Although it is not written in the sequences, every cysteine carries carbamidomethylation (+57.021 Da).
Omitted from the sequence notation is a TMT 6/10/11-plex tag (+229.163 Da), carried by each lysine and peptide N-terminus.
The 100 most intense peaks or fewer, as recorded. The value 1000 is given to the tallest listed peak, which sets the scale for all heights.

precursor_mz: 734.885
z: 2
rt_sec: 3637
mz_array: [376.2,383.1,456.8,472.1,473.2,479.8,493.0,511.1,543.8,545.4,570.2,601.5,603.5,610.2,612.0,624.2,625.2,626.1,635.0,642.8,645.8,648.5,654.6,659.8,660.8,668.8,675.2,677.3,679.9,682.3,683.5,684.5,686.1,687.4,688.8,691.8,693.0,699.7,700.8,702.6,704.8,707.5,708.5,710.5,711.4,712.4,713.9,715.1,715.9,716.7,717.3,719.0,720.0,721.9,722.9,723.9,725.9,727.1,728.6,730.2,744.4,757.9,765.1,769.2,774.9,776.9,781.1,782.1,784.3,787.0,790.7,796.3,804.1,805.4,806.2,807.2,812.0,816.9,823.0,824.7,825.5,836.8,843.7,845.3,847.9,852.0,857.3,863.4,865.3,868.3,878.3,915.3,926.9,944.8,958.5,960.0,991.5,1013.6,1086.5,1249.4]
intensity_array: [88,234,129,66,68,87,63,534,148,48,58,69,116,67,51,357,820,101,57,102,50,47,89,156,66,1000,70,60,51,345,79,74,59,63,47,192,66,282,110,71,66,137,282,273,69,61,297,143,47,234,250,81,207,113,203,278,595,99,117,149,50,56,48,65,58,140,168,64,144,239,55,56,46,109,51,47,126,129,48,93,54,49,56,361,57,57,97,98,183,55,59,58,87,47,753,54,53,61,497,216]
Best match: NQPIYIQYSN
How sure: confident, 99%
Modified residues: only the fixed ones | Elemental formula: C64[13C]4H102N15[15N]O20 | Share of listed intensity explained: 27% | Protein: Polypyrimidine tract-binding protein 2 (Ptbp2, Q91Z31) | Position in protein: 123-132 | Peptide ends: one end was not made by the enzyme | Order not shown by the fragments: N1-Q2, P3-I4, S9-N10
Ions assigned:
958.5,b6
725.9,prec-H2O²⁺
511.1,y4
1086.5,b7
845.3,b5
624.2,y5
682.3,b4
383.1,y3
1249.4,b8
472.1,b2
769.2,y6-H2O

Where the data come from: The sample was obtained from Mus musculus. Digestion: trypsin. The technique used to fragment the peptides was CID. The fragment scans are low resolution (about ±0.5 m/z).